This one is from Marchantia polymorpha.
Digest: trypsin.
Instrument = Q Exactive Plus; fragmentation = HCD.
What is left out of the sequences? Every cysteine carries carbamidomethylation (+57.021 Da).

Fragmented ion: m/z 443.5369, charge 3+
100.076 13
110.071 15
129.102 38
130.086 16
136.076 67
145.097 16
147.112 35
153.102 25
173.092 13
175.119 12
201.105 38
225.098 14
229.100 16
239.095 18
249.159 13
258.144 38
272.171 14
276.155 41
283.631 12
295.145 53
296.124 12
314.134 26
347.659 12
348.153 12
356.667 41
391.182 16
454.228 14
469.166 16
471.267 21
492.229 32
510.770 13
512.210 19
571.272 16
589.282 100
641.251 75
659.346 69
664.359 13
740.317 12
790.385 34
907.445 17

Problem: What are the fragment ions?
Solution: y1 = 147.112 | y2 = 276.155 | y3 = 391.182 | y4 = 492.229 | y5 = 589.282 | y5 2+ = 295.145 | b2 = 173.092 | b5 = 512.210 | b6 = 641.251 | b7 = 740.317 | y1-H2O = 129.102 | y1-NH3 = 130.086 | y2-H2O = 258.144 | y5-H2O = 571.272 | a2 = 145.097 | internal SH = 225.098 | internal PTD-H2O = 296.124 | internal PTD = 314.134 | internal SHDE = 469.166 | Imm-H = 110.071

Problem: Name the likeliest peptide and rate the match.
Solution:
- ATSHDEVPTDEK (99%)

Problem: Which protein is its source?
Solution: ENTH domain-containing protein (AXG93_3271s1420, A0A176VMN3), residues 39 to 50 (not unique: other genes encoding it, 1).

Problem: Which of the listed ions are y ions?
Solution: y1, y2, y3, y4 and y5.

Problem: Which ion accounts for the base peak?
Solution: Ion: y5. m/z: 589.282. Corresponds to the last 5 residues (PTDEK), charge 1+.

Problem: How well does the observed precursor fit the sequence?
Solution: The expected m/z is 443.5370, making the error -0.2 ppm.